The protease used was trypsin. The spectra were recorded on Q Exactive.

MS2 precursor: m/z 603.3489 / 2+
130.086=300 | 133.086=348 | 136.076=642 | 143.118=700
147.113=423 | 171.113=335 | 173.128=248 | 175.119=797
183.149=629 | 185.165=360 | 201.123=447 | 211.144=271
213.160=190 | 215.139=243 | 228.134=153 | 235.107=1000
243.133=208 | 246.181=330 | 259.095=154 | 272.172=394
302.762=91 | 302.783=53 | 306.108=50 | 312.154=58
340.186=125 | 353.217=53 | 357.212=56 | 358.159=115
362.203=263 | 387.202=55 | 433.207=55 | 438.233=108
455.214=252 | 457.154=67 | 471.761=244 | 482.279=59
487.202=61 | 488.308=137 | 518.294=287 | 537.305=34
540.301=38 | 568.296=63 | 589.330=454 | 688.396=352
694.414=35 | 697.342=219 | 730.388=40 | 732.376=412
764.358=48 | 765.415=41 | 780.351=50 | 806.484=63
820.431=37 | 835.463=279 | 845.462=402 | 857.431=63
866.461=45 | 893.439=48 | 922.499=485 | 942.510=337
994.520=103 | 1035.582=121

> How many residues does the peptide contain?
12 amino acid residues.

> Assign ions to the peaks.
147.113 (y1), 362.203 (y3), 589.330 (y6), 835.463 (y8), 1035.582 (y10), 171.113 (b2), 518.294 (b5), 688.396 (b7), 130.086 (y1-NH3), 353.217 (b4-H2O), 143.118 (a2), 228.134 (internal VAG)

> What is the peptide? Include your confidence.
GIVTFVAGVTNK
Confidence in the match: confident, 99%

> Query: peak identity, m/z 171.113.
m/z: 171.113 | Ion: b2 | Description: the first 2 residues (GI), charge 1+

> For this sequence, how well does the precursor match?
That is an error of +1.4 ppm, since the calculated m/z is 603.3481.